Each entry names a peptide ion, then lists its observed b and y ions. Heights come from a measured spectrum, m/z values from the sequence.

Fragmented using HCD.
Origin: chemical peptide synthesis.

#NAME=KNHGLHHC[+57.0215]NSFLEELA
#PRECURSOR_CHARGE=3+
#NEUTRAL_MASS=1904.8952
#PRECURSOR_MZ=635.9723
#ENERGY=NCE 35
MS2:
(203.139,53) y2
(380.204,10) b3
(412.717,2) b7^2+
(492.733,6) b8^2+
(550.310,7) b5
(574.308,2) y5
(593.270,40) b10^2+
(666.804,100) b11^2+
(687.369,18) b6
(723.346,84) b12^2+
(735.346,3) y12^2+
(787.868,74) b13^2+
(824.427,13) b7
(852.389,55) b14^2+
(984.458,4) b8

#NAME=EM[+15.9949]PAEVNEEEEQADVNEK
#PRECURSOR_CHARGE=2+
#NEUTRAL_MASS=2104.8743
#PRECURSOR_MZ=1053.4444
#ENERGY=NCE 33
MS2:
(147.113,13) y1
(276.155,16) y2
(277.085,72) b2
(374.138,4) b3
(390.198,75) y3
(445.175,21) b4
(489.267,54) y4
(574.218,18) b5
(604.294,53) y5
(673.286,16) b6
(675.331,50) y6
(803.389,31) y7
(915.405,100) y16^2+
(916.372,11) b8
(932.432,40) y8
(1061.475,38) y9
(1174.457,2) b10
(1190.517,42) y10
(1319.560,25) y11
(1433.603,64) y12
(1532.671,29) y13
(1661.714,9) y14
(1829.804,9) y16

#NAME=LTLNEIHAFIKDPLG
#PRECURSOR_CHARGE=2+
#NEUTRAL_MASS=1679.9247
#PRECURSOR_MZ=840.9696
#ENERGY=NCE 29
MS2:
(215.139,18) b2
(286.176,100) y3
(401.203,25) y4
(529.298,19) y5
(571.309,16) b5
(642.382,13) y6
(698.385,31) b12^2+
(733.904,14) y13^2+
(746.912,22) b13^2+
(784.428,14) y14^2+
(789.451,34) y7
(803.454,23) b14^2+
(821.452,22) b7
(860.488,17) y8
(892.489,20) b8
(997.547,22) y9
(1039.557,29) b9
(1152.641,36) b10
(1239.673,11) y11
(1280.736,16) b11
(1395.763,42) b12

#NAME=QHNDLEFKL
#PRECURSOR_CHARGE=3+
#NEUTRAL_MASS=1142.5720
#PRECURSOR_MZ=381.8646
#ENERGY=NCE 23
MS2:
(132.102,63) y1
(248.101,31) b4^2+
(260.197,42) y2
(407.265,68) y3
(495.195,100) b4
(536.308,86) y4
(608.279,31) b5

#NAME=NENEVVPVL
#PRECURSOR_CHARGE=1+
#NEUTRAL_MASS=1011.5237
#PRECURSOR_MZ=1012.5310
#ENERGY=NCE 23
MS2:
(244.093,5) b2
(328.223,12) y3
(358.136,2) b3
(427.292,16) y4
(487.178,16) b4
(586.247,54) b5
(685.315,100) b6
(782.368,5) b7
(881.436,12) b8

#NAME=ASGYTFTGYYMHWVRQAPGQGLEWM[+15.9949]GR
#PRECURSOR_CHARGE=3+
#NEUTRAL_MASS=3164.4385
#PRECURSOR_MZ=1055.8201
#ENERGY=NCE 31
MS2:
(159.076,11) b2
(175.119,32) y1
(216.098,16) b3
(232.140,12) y2
(379.161,14) b4
(480.209,21) b5
(565.255,19) y4
(573.772,17) y10^2+
(751.370,34) y13^2+
(800.904,16) y14^2+
(864.403,19) y7
(893.944,50) y15^2+
(962.473,46) y16^2+
(1027.994,37) y17^2+
(1109.525,62) y18^2+
(1146.536,36) y10
(1191.057,36) y19^2+
(1219.568,100) y20^2+
(1270.092,76) y21^2+
(1343.626,79) y22^2+

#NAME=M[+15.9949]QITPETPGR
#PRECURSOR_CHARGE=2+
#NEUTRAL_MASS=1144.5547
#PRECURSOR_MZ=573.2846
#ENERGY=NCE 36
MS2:
(175.119,6) y1
(276.101,48) b2
(328.672,8) y6^2+
(329.193,16) y3
(379.196,1) y7^2+
(389.185,25) b3
(430.241,27) y4
(490.233,5) b4
(559.283,7) y5
(656.336,100) y6
(757.384,67) y7
(870.468,49) y8
(998.527,5) y9

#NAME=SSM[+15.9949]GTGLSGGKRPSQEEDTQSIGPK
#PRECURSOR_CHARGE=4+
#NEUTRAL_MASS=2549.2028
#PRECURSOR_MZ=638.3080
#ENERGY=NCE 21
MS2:
(175.071,18) b2
(244.166,1) y2
(301.187,1) y3
(315.184,1) y6^2+
(322.107,3) b3
(379.128,1) b4
(480.176,1) b5
(483.237,1) b15^3+
(501.303,2) y5
(526.251,1) b16^3+
(567.292,1) y15^3+
(569.265,2) b17^3+
(586.299,1) y16^3+
(605.306,1) y17^3+
(607.607,2) b18^3+
(616.806,26) b13^2+
(634.317,100) y18^3+
(641.290,2) b19^3+
(691.019,5) y20^3+
(724.701,5) y21^3+
(730.409,2) y7
(743.708,55) y22^3+
(792.720,60) y23^3+
(821.731,4) y24^3+
(845.436,2) y8
(910.908,1) b18^2+
(950.972,1) y18^2+

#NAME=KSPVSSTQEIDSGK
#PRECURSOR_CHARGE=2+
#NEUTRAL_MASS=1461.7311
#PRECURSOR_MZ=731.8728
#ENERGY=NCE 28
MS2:
(147.113,4) y1
(204.134,6) y2
(216.134,21) b2
(291.166,25) y3
(313.187,1) b3
(406.193,13) y4
(412.255,6) b4
(499.287,3) b5
(519.277,7) y5
(575.783,1) y11^2+
(586.320,2) b6
(624.309,100) y12^2+
(630.309,1) b12^2+
(648.320,4) y6
(658.820,5) b13^2+
(667.825,36) y13^2+
(687.367,2) b7
(776.378,4) y7
(815.426,2) b8
(877.426,7) y8
(944.468,5) b9
(964.458,14) y9
(1051.490,39) y10
(1057.552,5) b10
(1150.559,5) y11
(1172.579,14) b11
(1247.611,40) y12
(1259.611,2) b12
(1316.633,4) b13
(1334.643,16) y13

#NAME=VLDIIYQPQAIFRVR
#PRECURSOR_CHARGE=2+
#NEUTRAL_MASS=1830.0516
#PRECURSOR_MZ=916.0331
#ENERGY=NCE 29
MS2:
(175.119,15) y1
(213.160,2) b2
(328.187,14) b3
(441.271,16) b4
(493.798,3) y8^2+
(554.355,10) b5
(557.828,6) y9^2+
(639.359,4) y10^2+
(695.901,7) y11^2+
(752.443,100) y12^2+
(809.957,10) y13^2+
(845.477,4) b7
(986.589,19) y8
(1114.648,3) y9
(1277.711,4) y10
(1656.947,3) b14

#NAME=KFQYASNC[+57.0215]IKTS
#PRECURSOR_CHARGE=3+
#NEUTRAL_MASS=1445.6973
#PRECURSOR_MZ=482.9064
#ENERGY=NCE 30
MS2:
(106.050,73) y1
(202.618,1) b3^2+
(207.098,23) y2
(224.642,2) y4^2+
(276.171,10) b2
(284.150,3) b4^2+
(304.657,18) y5^2+
(319.668,10) b5^2+
(335.193,72) y3
(361.679,7) y6^2+
(404.229,62) b3
(420.206,8) b7^2+
(448.277,44) y4
(500.221,11) b8^2+
(567.293,100) b4
(608.307,45) y5
(620.811,2) b10^2+
(638.330,44) b5
(671.335,14) b11^2+
(722.350,19) y6
(725.362,17) b6
(809.382,22) y7
(839.405,10) b7
(880.419,2) y8
(999.435,5) b8
(1112.519,3) b9

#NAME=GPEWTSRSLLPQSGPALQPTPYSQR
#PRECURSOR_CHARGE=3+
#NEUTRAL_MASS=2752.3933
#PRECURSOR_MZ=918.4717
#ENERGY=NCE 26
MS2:
(155.081,2) b2
(175.119,5) y1
(284.124,4) b3
(325.666,3) y5^2+
(390.210,4) y3
(424.717,2) y7^2+
(470.203,2) b4
(488.746,2) y8^2+
(507.754,2) b9^2+
(564.296,2) b10^2+
(612.822,4) b11^2+
(629.333,11) y11^2+
(650.326,18) y5
(657.844,3) y12^2+
(676.852,3) b12^2+
(701.360,3) y13^2+
(720.367,3) b13^2+
(748.878,7) b14^2+
(751.373,4) y6
(797.405,4) b15^2+
(813.915,44) y15^2+
(832.923,10) b16^2+
(848.426,100) y7
(870.457,6) y16^2+
(889.465,8) b17^2+
(901.416,4) b8
(953.495,10) b18^2+
(976.485,27) y8
(1014.500,8) b9
(1052.545,2) b20^2+
(1089.569,9) y9
(1092.082,4) y20^2+
(1127.584,67) b10
(1142.606,6) y21^2+
(1160.606,2) y10
(1224.637,5) b11
(1235.646,2) y22^2+
(1257.659,10) y11
(1314.680,6) y12
(1352.696,7) b12
(1401.712,7) y13
(1439.728,6) b13
(1496.749,10) b14
(1626.823,5) y15
(1777.923,2) b17

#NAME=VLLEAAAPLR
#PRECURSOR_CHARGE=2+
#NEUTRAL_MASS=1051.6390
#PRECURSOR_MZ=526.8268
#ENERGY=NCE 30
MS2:
(175.119,3) y1
(213.160,60) b2
(326.244,11) b3
(385.256,16) y3
(420.751,3) y8^2+
(456.293,19) y4
(527.330,100) y5
(598.367,75) y6
(727.410,67) y7
(840.494,66) y8

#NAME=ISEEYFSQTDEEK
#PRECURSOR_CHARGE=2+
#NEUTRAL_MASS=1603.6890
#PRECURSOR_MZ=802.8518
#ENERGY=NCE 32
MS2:
(147.113,15) y1
(201.123,26) b2
(276.155,13) y2
(330.166,9) b3
(405.198,19) y3
(459.209,12) b4
(520.225,23) y4
(621.273,49) y5
(749.331,19) y6
(836.363,88) y7
(983.432,100) y8
(984.431,43) b8
(1146.495,60) y9
(1275.538,25) y10
(1404.580,14) y11
(1491.612,24) y12